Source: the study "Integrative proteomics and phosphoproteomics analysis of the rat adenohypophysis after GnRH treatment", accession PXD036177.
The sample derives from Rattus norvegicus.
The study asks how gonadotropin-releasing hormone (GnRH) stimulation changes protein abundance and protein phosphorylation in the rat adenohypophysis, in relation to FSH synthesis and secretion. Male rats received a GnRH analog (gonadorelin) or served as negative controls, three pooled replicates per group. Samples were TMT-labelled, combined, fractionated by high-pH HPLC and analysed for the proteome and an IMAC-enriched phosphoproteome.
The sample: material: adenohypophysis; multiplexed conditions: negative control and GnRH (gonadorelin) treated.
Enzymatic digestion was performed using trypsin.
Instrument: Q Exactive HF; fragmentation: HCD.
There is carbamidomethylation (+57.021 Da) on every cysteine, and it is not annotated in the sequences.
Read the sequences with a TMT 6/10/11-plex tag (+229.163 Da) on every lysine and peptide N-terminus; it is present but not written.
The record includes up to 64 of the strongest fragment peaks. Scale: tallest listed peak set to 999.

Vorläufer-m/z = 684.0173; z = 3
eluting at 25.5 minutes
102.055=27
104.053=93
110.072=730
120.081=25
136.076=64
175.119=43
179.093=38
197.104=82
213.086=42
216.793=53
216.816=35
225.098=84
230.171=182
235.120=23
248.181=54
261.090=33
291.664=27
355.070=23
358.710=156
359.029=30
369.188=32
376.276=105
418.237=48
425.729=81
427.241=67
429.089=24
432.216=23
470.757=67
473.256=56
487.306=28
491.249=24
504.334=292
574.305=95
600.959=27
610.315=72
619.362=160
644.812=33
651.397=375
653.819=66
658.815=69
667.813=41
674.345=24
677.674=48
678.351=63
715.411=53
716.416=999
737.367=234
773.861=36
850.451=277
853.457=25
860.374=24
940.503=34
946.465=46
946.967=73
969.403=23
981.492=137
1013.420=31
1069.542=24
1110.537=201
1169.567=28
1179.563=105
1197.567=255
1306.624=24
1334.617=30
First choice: ESQYLMESHPDQK
ID confidence: near certain
Mods: only the fixed ones
Molecular formula: C83[13C]8H142N20[15N]2O29S
Precursor mass error: +2.8 ppm
Share of listed intensity explained: 76%
Residues the ladder does not order: E1-Q3
Assigned peaks: Imm-E = 102.055, Imm-M = 104.053, Imm-H = 110.072, Imm-Y = 136.076, internal SH-CO = 197.104, internal PD = 213.086, internal SH = 225.098, whole tag = 230.171, internal HP = 235.120, internal ME = 261.090, y4++ = 358.710, y1 = 376.276, y5-H2O++ = 418.237, y5++ = 427.241, y6++ = 470.757, y2-NH3 = 487.306, y2 = 504.334, b3 = 574.305, y3 = 619.362, b9-H2O++ = 658.815, b9++ = 667.813, y4 = 716.416, b4 = 737.367, b11++ = 773.861, b5 = 850.451, y6 = 940.503, b6 = 981.492, y7 = 1069.542, b7 = 1110.537, a8 = 1169.567, b8-H2O = 1179.563, b8 = 1197.567, a9 = 1306.624, b9 = 1334.617